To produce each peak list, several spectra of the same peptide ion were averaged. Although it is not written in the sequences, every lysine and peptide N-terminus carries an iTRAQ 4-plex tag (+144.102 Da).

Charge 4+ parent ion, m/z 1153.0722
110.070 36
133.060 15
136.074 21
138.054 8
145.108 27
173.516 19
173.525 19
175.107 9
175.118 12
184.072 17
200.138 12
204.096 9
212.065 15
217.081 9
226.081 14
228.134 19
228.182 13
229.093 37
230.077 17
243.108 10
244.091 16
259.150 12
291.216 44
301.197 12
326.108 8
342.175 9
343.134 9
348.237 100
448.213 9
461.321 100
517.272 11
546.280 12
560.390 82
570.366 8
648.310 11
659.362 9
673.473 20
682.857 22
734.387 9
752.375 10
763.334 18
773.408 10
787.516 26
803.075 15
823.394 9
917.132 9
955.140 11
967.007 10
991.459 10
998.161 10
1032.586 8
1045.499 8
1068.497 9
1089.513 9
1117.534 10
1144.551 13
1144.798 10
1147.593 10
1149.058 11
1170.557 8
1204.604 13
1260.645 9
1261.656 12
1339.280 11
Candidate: LTNNFKENDEGLKNENNINNNEDNQNDNMNIVLGK
Certainty: 90%
PTMs: only the fixed ones | Theoretical neutral mass: 4608.2598 Da | Explained intensity: 57% | Backbone bonds with an ion: 14 of 34 | Residues the ladder does not order: L1-F5, K6-D9, E10-N17, N19-D23, N24-Q25, N28-M29
Labelled peaks: 291.216 y(1), 348.237 y(2), 461.321 y(3), 560.390 y(4), 673.473 y(5), 787.516 y(6), 1032.586 y(8), 1147.593 y(9), 1261.656 y(10), 752.375 y(12)²⁺, 1045.499 y(17)²⁺, 734.387 b(5), 682.857 b(9)²⁺, 803.075 b(17)³⁺, 1260.645 b(18)²⁺, 200.138 internal NI-CO, 226.081 internal EN-H2O, 228.134 internal NI, 229.093 internal NN, 230.077 internal ND, 243.108 internal NQ, 244.091 internal EN, 342.175 internal NNI, 343.134 internal NNN, 145.108 cleaved tag

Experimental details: Sampled organism(s): Plasmodium falciparum. Which fragmentation method? HCD.